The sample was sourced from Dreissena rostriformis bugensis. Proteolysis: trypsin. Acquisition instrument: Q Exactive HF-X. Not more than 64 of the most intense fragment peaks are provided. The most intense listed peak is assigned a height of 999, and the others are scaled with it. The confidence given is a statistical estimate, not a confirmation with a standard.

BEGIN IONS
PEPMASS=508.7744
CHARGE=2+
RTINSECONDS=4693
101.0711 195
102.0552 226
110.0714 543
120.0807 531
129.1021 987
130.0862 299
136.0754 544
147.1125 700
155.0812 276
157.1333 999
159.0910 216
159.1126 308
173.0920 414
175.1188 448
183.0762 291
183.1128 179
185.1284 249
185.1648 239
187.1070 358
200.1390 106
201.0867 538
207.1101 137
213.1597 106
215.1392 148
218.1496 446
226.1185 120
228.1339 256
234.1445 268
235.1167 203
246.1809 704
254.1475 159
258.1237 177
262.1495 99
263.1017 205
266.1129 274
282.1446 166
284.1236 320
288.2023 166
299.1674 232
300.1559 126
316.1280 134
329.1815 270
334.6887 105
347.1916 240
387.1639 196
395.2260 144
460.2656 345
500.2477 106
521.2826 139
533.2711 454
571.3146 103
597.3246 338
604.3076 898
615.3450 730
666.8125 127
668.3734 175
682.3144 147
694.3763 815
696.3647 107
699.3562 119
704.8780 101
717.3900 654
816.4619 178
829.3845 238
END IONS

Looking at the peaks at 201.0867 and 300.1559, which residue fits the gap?
That is a gap of 99.0692, so it matches valine (V) (residue mass 99.0684).

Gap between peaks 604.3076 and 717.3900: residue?
The gap amounts to 113.0824; the matching residue is leucine or isoleucine (L/I) at residue mass 113.0841.

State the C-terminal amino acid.
Lysine, written K.

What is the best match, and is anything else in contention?
EAVLAWEAK
Certainty: very strong

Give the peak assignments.
102.0552 (a1+), 129.1021 (y1-H2O+), 130.0862 (y1-NH3+), 147.1125 (y1+), 159.0910 (immonium W), 173.0920 (a2+), 183.0762 (b2-H2O+), 200.1390 (y2-H2O+), 201.0867 (b2+), 218.1496 (y2+), 282.1446 (b3-H2O+), 300.1559 (b3+), 329.1815 (y3-H2O+), 347.1916 (y3+), 387.1639 (internal AWE), 395.2260 (b4-H2O+), 500.2477 (internal LAWE), 533.2711 (y4+), 604.3076 (y5+), 717.3900 (y6+), 816.4619 (y7+)

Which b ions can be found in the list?
b2 and b3.

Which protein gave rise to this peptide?
ubiquitinyl hydrolase 1 (DPMN_125927, A0A9D4GZ72, Dreissena polymorpha), residues 603 to 611.

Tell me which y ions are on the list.
y1, y2, y3, y4, y5, y6 and y7.